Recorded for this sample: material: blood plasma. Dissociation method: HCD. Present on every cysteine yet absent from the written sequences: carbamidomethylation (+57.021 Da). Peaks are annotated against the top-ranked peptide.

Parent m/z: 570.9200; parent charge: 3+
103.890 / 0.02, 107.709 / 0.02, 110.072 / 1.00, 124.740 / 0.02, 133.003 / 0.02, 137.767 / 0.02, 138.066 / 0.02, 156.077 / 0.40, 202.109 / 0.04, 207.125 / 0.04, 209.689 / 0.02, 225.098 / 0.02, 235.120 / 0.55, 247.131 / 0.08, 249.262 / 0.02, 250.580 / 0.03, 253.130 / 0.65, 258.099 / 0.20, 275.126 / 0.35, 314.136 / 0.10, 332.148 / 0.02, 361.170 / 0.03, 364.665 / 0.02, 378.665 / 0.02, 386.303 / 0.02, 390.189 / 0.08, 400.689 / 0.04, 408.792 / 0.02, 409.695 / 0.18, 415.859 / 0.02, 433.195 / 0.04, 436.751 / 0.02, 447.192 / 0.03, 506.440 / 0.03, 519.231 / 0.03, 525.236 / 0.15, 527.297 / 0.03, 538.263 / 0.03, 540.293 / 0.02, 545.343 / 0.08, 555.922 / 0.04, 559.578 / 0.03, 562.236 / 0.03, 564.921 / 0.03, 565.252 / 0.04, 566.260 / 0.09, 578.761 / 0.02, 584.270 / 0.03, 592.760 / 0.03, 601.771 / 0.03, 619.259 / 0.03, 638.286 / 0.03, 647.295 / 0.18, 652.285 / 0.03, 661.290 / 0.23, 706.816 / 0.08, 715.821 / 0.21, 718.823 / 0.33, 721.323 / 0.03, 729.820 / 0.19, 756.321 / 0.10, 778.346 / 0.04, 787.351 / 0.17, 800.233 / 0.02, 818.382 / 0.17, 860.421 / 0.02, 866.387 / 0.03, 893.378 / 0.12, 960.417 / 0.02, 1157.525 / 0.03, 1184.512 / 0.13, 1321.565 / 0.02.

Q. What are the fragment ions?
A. 110.072 [imm H]; 253.130 [y2]; 235.120 [y2-H2O]; 156.077 [y1]; 275.126 [b2]; 718.823 [y12++]; 661.290 [b11++]; 729.820 [b12++]; 409.695 [y7++]; 818.382 [y7]; 787.351 [y13++]; 525.236 [y13+++]; 1184.512 [b10]; 893.378 [b7]; 756.321 [b6]; 566.260 [internal PHGHH]; 247.131 [a2]; 390.189 [y3]; 565.252 [precursor-NH3+++]; 778.346 [b13++]; 592.760 [b10++]; 584.270 [y5]; 721.323 [y6]; 447.192 [b7++]; 652.285 [b11-H2O++]; 564.921 [precursor-H2O+++]; 361.170 [y6++]; 225.098 [internal HS]; 378.665 [b6++]; 1321.565 [b11]; 332.148 [internal HGH]; 138.066 [b2++]

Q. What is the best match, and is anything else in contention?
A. HHSHEQHPHGHHPH 0.90